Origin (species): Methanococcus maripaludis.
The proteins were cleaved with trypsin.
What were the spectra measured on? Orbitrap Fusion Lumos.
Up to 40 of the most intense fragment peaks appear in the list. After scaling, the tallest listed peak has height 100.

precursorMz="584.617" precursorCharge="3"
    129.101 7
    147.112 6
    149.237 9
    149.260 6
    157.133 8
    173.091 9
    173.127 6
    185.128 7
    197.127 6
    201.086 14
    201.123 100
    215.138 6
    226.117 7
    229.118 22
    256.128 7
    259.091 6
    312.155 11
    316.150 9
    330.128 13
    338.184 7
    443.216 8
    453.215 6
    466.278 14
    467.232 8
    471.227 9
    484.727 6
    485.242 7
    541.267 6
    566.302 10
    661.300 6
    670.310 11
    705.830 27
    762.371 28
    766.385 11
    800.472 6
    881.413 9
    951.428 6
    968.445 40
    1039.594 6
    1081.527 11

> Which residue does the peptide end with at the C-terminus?
Lysine (K)

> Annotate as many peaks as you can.
* 129.101 = y1-H2O
* 147.112 = y1
* 157.133 = int IA-CO
* 173.091 = int AE-CO
* 185.128 = int IA
* 201.086 = int AE
* 201.123 = a2
* 229.118 = b2
* 259.091 = int EE
* 316.150 = int ISD
* 330.128 = int AEE
* 443.216 = int IAEE
* 466.278 = y3
* 484.727 = y8 2+
* 541.267 = y9 2+
* 661.300 = y11-H2O 2+
* 670.310 = y11 2+
* 705.830 = y12 2+
* 762.371 = y13 2+
* 766.385 = y6
* 881.413 = y7
* 968.445 = y8
* 1081.527 = y9

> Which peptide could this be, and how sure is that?
DIIAEEISDNADYRK
Confidence: 99%

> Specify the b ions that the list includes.
b2.

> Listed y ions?
y1, y3, y6, y7, y8, y9, y11, y12 and y13.

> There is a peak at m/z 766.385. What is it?
At m/z 766.385: y6, corresponding to the last 6 residues (NADYRK), charge 1+.

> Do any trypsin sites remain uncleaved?
The number of missed sites is 1: after R14.